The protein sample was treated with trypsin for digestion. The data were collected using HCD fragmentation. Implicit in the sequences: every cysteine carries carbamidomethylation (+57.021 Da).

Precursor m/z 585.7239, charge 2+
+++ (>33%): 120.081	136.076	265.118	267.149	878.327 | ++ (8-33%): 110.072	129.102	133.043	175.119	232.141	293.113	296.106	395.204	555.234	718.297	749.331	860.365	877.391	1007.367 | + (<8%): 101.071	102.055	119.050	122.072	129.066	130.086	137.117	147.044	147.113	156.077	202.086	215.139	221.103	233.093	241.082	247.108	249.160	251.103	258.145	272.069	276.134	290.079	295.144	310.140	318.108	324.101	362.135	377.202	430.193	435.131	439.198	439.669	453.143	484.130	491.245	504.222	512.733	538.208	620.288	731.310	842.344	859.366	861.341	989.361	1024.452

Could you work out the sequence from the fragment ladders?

The precursor ion at m/z 585.7239 carries charge 2+, so its neutral mass is 1169.433 Da.

y ladder from the C-terminus, baseline water + proton = 19.018:
y1 175.119: +156.101 = R
y2 232.141: +57.022 = G
y3 395.204: +163.063 = Y
y4 555.234: +160.030 = C(+57.02)
y5 718.297: +163.063 = Y
y6 878.327: +160.030 = C(+57.02)
y7 1007.367: +129.040 = a gap consistent with E
Last y -> MH+ (whole peptide): 163.07 = Y

b-ion series, N-terminus onward, starting at 1.007 (a proton):
b2 293.113: +292.106 = tentatively E + Y, order unknown
b3 453.143: +160.030 = C(+57.02)

Together the steps give Y[129.040]CYCYGR, with each open stretch written as its mass.

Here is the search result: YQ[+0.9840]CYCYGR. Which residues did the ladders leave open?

- Q[+0.9840]: calculated 129.043, observed 129.040
Calculated mass 1169.427 Da; observed 1169.433 Da.

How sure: very strong, 99%
Interpreted peaks: 133.043: imm C(cam), 136.076: imm Y, 175.119: y1, 232.141: y2, 265.118: a2, 290.079: int. Q[+0.9840]C, 293.113: b2, 296.106: int. CY-CO, 324.101: int. CY, 395.204: y3, 435.131: b3-H2O, 439.669: y6++, 453.143: b3, 484.130: int. CYC, 538.208: y4-NH3, 555.234: y4, 718.297: y5, 878.327: y6, 1007.367: y7